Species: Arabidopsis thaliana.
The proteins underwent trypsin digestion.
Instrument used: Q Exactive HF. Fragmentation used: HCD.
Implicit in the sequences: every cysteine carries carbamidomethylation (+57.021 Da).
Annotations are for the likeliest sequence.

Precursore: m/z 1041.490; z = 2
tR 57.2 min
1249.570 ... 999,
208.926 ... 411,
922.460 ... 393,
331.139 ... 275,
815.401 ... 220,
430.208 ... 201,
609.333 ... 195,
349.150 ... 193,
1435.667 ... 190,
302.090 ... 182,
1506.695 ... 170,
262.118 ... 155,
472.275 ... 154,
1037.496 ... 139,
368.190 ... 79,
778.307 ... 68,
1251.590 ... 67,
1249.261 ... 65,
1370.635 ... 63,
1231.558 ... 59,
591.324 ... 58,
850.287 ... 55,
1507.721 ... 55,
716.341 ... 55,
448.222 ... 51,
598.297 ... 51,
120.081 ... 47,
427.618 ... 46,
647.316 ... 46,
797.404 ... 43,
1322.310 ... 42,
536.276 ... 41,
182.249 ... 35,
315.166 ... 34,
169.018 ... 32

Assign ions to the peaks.
- y4, 472.275
- y5, 609.333
- y8, 922.460
- y9, 1037.496
- y11, 1249.570
- y13, 1435.667
- y14, 1506.695
- b2, 262.118
- b3, 349.150
- b4, 448.222
- b6, 647.316
- y5-H2O, 591.324
- y11-H2O, 1231.558
- b3-H2O, 331.139
- b4-H2O, 430.208
- b7-H2O, 716.341
- b8-H2O, 815.401
- internal SVQ, 315.166
- imm F, 120.081

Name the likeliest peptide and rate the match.
FNSVQASVPDDPTDHPLDK - near certain

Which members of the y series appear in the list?
y4, y5, y8, y9, y11, y13 and y14.

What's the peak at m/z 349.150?
The ion b3 gives the peak at m/z 349.150; it corresponds to the first 3 residues (FNS), charge 1+.

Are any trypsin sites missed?
Count: 0.

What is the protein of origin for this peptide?
ARM repeat superfamily protein (At5g06120, F4K2C1), residues 412 to 430; it is shared, with other genes numbering 2.